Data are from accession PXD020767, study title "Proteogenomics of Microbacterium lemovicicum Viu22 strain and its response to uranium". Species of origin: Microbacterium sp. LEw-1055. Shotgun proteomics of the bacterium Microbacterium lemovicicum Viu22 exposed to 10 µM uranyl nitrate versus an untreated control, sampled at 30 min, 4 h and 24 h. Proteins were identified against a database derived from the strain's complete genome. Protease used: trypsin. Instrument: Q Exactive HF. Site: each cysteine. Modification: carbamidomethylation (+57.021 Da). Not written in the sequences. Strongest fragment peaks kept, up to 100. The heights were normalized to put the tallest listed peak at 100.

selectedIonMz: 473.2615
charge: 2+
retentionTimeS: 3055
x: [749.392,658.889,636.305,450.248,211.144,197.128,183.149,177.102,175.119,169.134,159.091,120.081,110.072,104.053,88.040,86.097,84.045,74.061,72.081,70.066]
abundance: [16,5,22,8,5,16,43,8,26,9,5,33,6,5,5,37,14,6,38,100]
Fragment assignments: 70.066 [Imm-P], 72.081 [Imm-V], 84.045 [Imm-E-H2O], 86.097 [Imm-L/I], 120.081 [Imm-F], 169.134 [a2], 175.119 [y1], 183.149 [int(PL-CO)], 197.128 [b2], 211.144 [int(PL)], 450.248 [y4], 636.305 [y6], 749.392 [y7]
Best match: VPLGEAFGR
Estimated probability: 0.99
Also possible: none found
Calculated monoisotopic mass: 944.5080 Da | Precursor mass error: +0.5 ppm | Share of listed intensity explained: 90% | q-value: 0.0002 | Measured neutral mass: 944.508 Da | Residues whose order the peaks leave open: V1-P2, G4-E5, A6-G8